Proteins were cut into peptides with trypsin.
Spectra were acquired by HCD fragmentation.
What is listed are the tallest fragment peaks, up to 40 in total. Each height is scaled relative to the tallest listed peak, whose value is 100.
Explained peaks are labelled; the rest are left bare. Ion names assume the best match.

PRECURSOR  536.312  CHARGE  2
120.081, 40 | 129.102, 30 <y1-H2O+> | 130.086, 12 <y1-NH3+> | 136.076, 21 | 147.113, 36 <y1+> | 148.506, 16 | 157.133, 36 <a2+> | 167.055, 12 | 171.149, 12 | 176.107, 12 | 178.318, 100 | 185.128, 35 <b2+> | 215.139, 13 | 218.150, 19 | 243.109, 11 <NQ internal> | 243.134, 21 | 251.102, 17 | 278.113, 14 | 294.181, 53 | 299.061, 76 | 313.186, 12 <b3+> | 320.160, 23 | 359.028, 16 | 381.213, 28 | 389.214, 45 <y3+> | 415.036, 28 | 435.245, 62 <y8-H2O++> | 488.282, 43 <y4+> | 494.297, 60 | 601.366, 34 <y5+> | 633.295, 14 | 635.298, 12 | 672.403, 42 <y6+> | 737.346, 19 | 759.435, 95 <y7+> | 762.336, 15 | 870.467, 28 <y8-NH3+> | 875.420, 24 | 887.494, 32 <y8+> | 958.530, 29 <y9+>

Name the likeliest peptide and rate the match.
LAQSALVNQK
Conf.: secure, 99%
Close rivals: none found

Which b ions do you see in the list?
b2 and b3.

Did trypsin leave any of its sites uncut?
There are none.